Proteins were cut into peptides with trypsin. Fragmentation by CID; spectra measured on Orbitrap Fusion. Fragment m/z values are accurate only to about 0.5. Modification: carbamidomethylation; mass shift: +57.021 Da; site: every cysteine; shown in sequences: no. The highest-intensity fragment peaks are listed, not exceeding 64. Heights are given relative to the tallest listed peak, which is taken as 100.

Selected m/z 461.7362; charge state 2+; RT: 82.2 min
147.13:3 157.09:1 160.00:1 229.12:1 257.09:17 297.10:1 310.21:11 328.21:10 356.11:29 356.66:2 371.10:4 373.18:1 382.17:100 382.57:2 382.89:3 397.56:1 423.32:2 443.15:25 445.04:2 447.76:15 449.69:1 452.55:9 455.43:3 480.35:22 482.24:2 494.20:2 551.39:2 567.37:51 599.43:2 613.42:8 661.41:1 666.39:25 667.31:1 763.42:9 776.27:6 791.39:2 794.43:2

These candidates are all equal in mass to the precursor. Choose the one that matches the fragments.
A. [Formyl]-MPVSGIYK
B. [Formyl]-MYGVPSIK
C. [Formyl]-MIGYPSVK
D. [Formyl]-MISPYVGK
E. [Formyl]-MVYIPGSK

[Formyl]-MPVSGIYK, labeled A.

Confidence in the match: 90%
What each peak is: 147.13 y1 +K, 310.21 y2 +Y, 423.32 y3 +I, 480.35 y4 +G, 567.37 y5 +S, 666.39 y6 +V, 763.42 y7 +P, 382.17 y7^2+, 257.09 b2 +[Formyl]-MP, 356.11 b3 +V, 443.15 b4 +S, 613.42 b6 +GI, 776.27 b7 +Y, 482.24 b5-18, 328.21 a3, 452.55 p-18^2+, 667.31 y6 M+1